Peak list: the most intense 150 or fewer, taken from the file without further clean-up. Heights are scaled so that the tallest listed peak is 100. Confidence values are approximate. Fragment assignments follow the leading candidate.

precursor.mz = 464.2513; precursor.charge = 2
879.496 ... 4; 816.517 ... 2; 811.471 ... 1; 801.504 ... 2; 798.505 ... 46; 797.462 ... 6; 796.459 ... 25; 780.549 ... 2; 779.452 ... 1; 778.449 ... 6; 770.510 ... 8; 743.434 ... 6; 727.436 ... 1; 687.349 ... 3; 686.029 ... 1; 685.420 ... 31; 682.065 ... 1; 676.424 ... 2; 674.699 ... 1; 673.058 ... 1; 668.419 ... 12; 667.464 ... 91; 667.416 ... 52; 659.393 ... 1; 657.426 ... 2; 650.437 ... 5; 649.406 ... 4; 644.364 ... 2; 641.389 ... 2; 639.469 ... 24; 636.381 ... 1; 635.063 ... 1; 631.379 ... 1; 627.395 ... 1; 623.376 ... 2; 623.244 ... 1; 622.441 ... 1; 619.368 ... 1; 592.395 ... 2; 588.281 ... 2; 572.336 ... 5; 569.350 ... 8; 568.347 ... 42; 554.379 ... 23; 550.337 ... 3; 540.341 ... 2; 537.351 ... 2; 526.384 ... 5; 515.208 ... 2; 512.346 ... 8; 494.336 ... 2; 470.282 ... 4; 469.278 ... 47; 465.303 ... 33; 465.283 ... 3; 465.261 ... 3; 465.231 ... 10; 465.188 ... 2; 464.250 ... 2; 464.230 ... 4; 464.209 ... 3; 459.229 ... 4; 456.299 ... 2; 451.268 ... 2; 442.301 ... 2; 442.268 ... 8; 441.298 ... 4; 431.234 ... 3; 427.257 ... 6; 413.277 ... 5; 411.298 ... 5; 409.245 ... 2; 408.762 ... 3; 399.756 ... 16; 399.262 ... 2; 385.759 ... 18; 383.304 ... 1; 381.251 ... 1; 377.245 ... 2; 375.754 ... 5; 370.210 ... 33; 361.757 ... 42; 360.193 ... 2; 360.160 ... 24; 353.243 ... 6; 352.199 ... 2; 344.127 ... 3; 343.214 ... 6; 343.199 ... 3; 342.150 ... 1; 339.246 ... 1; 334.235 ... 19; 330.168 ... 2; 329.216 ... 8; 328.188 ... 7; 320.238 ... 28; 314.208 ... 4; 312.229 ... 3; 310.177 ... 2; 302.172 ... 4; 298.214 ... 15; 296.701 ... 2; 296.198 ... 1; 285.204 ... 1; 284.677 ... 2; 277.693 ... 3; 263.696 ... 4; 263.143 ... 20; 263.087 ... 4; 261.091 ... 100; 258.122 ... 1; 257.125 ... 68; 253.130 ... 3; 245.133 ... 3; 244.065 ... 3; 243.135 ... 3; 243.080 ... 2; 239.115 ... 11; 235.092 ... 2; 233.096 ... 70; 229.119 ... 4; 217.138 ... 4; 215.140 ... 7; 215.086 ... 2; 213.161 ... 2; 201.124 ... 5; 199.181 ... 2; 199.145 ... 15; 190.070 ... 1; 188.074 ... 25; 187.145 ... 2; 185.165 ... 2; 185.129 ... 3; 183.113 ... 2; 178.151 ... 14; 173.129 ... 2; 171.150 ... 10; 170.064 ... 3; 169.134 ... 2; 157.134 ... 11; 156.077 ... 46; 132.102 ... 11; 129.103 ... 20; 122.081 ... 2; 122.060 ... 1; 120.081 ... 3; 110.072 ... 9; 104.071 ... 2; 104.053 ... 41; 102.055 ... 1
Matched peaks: y1 +H (156.08); y2 +T (257.13); y3 +I (370.21); y4 +V (469.28); y5 +V (568.35); y5^2 (284.68); y6 +V (667.42); y7 +E (796.46); b2 +ME (261.09); b3 +V (360.16); b4 +V (459.23); y2-18 (239.12); y3-18 (352.20); y4-18 (451.27); y5-18 (550.34); y6-18 (649.41); y7-18 (778.45); b2-18 (243.08); b3-18 (342.15); a2 (233.10); a4 (431.23); prec^2 (464.25); int(VV-28) (171.15); int(VI-28) (185.17); int(IT-28) (187.15); int(VV) (199.15); int(EV-28) (201.12); int(VI) (213.16); int(IT) (215.14); int(EV) (229.12); int(VIT-18) (296.20); int(VVV) (298.21); int(EVV-18) (310.18); int(VVI) (312.23); int(VIT) (314.21); int(EVV) (328.19); int(VVVI) (411.30); int(VVIT) (413.28); int(EVVV) (427.26); immonium E (102.06); immonium M (104.05); immonium H (110.07); y4 iso1 (470.28); y5 iso1 (569.35); y6 iso1 (668.42); y7-18 iso1 (779.45); y7 iso1 (797.46)
Hits:
- MEVVVITH [very strong]
Mods: none | Elemental formula: C41H70N10O12S | Monoisotopic mass: 926.4895 Da | Precursor mass error: -1.6 ppm | Cleavages seen: 7 of 7 | Organism: Homo sapiens | Order taken from the database: none

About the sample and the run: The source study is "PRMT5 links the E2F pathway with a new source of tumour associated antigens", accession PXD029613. Species: Homo sapiens. Conditions of this sample: strain: HCT116; material: colon cancer cells. Digestion protocol: none (no protease). The spectra were recorded on Orbitrap Fusion Lumos.